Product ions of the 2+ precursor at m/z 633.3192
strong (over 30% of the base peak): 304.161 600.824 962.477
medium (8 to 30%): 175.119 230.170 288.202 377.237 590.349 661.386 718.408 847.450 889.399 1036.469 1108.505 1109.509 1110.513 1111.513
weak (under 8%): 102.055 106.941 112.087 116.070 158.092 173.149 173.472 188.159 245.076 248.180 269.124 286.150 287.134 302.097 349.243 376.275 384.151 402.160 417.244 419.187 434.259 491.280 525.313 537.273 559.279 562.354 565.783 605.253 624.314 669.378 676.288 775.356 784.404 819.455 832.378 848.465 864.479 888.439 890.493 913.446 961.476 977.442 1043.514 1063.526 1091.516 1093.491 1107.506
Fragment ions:
102.06	Imm-E
112.09	Imm-R-NH3
158.09	y1-NH3
175.12	y1
230.17	tag ion
245.08	ED internal
286.15	y2-H2O
287.13	y2-NH3
302.10	GED internal
304.16	y2
349.24	a1
377.24	b1
402.16	y3-NH3
419.19	y3
434.26	b2
491.28	b3
562.35	a4
590.35	b4
605.25	y5
624.31	p-H2O++
661.39	b5
676.29	y6
718.41	b6
775.36	y7
819.46	a7
832.38	y8
847.45	b7
889.40	y9
962.48	b8
1063.53	a9
1091.52	b9
Interpretation: (+229.16)-FGGVAGEDER, probability 99%
Formula: C51[13C]4H85N14[15N]O19; Precursor error: -1.0 ppm; Cleavages seen: 9 of 9; From protein: Uncharacterized protein (CTHT_0018780, G0S2X0); Protein positions: 112-121; Order taken from the database: none

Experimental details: This sample is of Thermochaetoides thermophila origin. Experimental condition: strain: CGMCC 3.17990; material: mycelium; medium: CCM medium; time: 3 days growth; temperature: 30, 50 and 55 °C mixed in one TMT set; fraction: 1. Proteolytic enzyme: trypsin. The spectra come from Q Exactive Plus, and fragmentation was by HCD.